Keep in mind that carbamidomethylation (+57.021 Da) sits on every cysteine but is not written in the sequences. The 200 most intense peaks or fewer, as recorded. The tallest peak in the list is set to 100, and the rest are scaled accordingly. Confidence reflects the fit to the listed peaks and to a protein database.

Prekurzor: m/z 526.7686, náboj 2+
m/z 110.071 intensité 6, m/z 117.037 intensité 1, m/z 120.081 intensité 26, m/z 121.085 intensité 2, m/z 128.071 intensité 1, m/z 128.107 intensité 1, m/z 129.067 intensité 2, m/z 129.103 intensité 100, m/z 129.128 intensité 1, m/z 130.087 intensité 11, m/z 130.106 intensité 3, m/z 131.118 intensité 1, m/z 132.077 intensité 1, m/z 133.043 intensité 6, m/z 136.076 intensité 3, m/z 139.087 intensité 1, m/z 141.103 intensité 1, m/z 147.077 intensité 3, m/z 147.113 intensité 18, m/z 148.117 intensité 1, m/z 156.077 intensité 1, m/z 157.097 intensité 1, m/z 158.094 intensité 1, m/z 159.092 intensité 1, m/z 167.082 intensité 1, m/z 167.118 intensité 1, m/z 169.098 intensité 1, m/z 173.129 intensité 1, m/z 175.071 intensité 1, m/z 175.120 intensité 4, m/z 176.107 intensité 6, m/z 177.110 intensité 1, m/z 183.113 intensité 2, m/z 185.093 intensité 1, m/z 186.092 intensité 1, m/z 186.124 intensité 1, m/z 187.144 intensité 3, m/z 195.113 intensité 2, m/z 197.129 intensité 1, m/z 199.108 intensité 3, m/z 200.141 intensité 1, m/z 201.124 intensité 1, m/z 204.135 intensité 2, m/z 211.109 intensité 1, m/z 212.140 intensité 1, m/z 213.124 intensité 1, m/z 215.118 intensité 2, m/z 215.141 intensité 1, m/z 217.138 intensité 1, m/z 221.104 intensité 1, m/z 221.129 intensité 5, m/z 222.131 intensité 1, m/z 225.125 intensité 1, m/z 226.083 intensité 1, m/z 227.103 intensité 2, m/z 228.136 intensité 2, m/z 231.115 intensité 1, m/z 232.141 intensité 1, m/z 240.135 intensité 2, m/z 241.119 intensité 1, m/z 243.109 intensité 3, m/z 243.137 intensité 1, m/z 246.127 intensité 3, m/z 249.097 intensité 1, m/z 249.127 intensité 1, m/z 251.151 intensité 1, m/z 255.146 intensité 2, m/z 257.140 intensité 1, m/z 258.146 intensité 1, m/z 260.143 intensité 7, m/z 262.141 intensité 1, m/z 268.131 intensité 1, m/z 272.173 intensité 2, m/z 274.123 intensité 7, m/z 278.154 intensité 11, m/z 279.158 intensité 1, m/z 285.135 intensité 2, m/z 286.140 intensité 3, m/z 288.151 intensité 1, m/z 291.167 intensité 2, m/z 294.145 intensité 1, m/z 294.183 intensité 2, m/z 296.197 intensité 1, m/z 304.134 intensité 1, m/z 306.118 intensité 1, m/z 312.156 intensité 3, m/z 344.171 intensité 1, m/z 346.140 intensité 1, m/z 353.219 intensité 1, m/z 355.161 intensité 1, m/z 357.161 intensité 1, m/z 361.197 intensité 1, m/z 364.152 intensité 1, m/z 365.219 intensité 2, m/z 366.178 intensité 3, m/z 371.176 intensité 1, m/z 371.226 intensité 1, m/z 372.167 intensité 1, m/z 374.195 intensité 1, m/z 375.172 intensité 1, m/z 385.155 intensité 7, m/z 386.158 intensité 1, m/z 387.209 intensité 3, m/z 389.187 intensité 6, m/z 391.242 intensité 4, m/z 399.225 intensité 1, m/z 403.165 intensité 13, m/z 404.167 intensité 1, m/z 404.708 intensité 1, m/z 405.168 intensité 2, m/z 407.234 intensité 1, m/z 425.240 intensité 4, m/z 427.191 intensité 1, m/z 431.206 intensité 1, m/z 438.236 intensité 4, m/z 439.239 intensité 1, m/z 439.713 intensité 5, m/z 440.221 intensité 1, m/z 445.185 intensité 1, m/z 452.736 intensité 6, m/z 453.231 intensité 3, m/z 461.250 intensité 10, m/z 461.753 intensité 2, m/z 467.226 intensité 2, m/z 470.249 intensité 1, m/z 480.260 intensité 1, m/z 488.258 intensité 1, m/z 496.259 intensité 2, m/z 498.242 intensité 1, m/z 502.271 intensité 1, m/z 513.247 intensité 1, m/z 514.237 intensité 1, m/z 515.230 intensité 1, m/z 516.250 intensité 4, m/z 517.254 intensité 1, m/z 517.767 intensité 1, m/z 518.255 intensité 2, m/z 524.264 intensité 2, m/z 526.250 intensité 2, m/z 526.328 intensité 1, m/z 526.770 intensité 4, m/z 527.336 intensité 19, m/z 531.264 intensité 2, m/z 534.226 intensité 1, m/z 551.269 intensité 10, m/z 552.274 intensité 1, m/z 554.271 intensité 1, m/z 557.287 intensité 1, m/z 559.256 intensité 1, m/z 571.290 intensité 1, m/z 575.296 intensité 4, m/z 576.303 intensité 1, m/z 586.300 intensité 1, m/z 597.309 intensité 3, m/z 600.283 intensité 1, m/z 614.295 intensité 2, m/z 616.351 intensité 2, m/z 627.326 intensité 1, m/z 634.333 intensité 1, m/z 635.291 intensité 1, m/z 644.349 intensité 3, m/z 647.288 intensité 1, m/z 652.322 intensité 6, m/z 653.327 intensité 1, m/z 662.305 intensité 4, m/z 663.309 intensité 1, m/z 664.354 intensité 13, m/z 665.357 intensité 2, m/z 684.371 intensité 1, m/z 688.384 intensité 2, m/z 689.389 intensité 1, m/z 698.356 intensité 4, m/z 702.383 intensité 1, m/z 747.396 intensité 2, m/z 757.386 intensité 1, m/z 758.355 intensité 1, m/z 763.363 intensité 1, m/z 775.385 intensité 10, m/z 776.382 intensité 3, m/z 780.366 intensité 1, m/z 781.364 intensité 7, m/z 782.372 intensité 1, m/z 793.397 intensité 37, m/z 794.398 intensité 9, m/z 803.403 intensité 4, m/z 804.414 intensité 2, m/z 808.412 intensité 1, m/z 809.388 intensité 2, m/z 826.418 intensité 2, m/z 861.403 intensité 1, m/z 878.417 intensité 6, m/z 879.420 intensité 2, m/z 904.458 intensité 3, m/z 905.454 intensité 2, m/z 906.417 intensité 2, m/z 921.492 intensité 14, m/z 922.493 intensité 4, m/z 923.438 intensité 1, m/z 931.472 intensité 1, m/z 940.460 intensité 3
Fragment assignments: 147.113: y1 +K, 278.154: y2 +M, 391.242: y3 +I, 551.269: y4 +C, 664.354: y5 +L, 793.397: y6 +E, 921.492: y7 +K, 461.250: y7++, 260.143: b2 +MK, 389.187: b3 +E, 502.271: b4 +L, 662.305: b5 +C, 775.385: b6 +I, 129.103: y1-H2O, 130.087: y1-NH3, 904.458: y7-NH3, 452.736: y7-NH3++, 371.176: b3-H2O, 758.355: b6-NH3, 747.396: a6, 517.767: precursor-H2O++, 518.255: precursor-NH3++, 526.770: precursor++, 385.155: ELC-H2O internal, 387.209: LCI internal, 403.165: ELC internal, 516.250: ELCI internal, 531.264: KELC internal, 133.043: imm(C(cam)), 130.106: y1-H2O isotope, 148.117: y1 isotope, 279.158: y2 isotope, 386.158: ELC-H2O internal isotope, 404.167: ELC internal isotope, 461.753: y7++ isotope, 517.254: ELCI internal isotope, 552.274: y4 isotope, 663.309: b5 isotope, 665.357: y5 isotope, 794.398: y6 isotope, 905.454: y7-NH3 isotope, 922.493: y7 isotope
Candidate: MKELCIMK
Est. probability: 0.99
Molecular formula: C44H81N11O12S3 | Calculated monoisotopic mass: 1051.5228 Da | Mass error: -0.2 ppm | Explained intensity: 53% | Bonds covered: 7 of 7 | Order not shown by the fragments: none
Probable co-eluting peptide: SSPEQYWR, 2+, precursor 526.74. Ions: 175.071: b2, 175.120: y1, 361.197: y2, 524.264: y3, 652.322: y4, 781.364: y5, 878.417: y6

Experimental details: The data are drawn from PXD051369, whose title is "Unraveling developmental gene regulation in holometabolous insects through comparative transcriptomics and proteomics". Source species: Bombyx mori. Experimental condition: material: whole animal; time: pupa, day 3 post-pupation; stage: pupa. The sample was digested using trypsin. Fragment spectra were generated by HCD and measured on Orbitrap Exploris 480.